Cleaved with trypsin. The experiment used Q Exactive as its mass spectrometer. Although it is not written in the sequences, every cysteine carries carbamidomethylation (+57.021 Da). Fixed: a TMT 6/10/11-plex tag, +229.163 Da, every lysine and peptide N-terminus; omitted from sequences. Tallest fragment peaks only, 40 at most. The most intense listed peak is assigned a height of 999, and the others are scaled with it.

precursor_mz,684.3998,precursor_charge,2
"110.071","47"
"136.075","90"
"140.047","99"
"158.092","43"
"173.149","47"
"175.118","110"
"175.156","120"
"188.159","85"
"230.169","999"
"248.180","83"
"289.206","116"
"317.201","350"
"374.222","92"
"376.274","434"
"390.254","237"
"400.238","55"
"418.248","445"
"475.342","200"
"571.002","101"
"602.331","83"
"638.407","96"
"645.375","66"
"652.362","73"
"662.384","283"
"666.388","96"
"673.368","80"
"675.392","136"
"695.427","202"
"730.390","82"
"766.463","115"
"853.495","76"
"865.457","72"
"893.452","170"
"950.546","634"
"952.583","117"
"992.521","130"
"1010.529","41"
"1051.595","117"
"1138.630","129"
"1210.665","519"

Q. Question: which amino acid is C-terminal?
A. Lysine [K].

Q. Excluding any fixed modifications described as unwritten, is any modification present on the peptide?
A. No, nothing to report.

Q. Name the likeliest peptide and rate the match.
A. {"STPSAGYVK": "99%"}

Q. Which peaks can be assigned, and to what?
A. 376.274 y1, 475.342 y2, 638.407 y3, 695.427 y4, 766.463 y5, 853.495 y6, 950.546 y7, 1051.595 y8, 317.201 b1, 418.248 b2, 602.331 b4, 673.368 b5, 730.390 b6, 893.452 b7, 992.521 b8, 400.238 b2-H2O, 289.206 a1, 390.254 a2, 645.375 a5, 865.457 a7, 675.392 precursor-H2O(2+), 136.075 Imm-Y, 230.169 whole tag

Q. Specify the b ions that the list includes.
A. b1, b2, b4, b5, b6, b7 and b8.

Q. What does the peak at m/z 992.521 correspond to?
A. The m/z 992.521 peak is b8, meaning the first 8 residues (STPSAGYV), charge 1+.

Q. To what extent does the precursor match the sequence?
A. Error -0.9 ppm vs. calculated m/z 684.4004.

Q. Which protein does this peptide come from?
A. MAM and LDL-receptor class A domain-containing protein (NEMVEDRAFT_v1g239043, A7RL31), residues 2115 to 2123.